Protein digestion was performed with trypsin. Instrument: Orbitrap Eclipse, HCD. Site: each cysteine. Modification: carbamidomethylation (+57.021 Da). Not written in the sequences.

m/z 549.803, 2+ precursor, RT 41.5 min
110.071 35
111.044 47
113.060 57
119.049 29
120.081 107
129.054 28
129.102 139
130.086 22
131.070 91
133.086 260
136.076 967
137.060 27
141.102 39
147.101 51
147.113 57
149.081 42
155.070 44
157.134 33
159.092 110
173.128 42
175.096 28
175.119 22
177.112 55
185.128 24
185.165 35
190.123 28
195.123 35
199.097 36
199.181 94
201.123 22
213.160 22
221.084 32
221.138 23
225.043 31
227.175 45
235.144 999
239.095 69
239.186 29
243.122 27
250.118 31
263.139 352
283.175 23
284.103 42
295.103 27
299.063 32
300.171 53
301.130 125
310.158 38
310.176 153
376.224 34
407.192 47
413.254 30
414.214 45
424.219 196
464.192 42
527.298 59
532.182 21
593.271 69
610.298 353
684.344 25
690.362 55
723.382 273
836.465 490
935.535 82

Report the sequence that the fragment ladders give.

The precursor's neutral mass is 1097.591 Da, given m/z 549.803 and charge 2+.

y ladder as read from the C-terminus, with water plus a proton (19.018) as the base:
y1 147.113: +128.095 = K
y2 310.176: +163.063 = Y
y3 424.219: +114.043 = N
y4 610.298: +186.079 = W
y5 723.382: +113.084 = L/I
y6 836.465: +113.083 = L/I
y7 935.535: +99.070 = V
Intact peptide (MH+) less the final y ion: 163.06 = Y

b series | from N-terminus | start H+ (1.007):
b2 263.139: +262.132 = a gap consistent with V + Y
b3 376.224: +113.085 = L/I

The match is the peptide YVIIWNYK. Its calculated mass is 1097.591 Da. Telling L from I takes more than these masses.

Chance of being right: 99%
Fragment ions: 129.102: y1-18 | 130.086: y1-17 | 136.076: Y immonium | 147.113: y1 | 159.092: W immonium | 185.165: internal VI-28 | 199.181: internal II-28 | 213.160: internal VI | 227.175: internal II | 235.144: a2 | 263.139: b2 | 300.171: internal IW | 301.130: internal WN | 310.176: y2 | 376.224: b3 | 407.192: y3-17 | 413.254: internal IIW | 414.214: internal IWN | 424.219: y3 | 464.192: internal WNY | 527.298: internal IIWN | 593.271: y4-17 | 610.298: y4 | 723.382: y5 | 836.465: y6 | 935.535: y7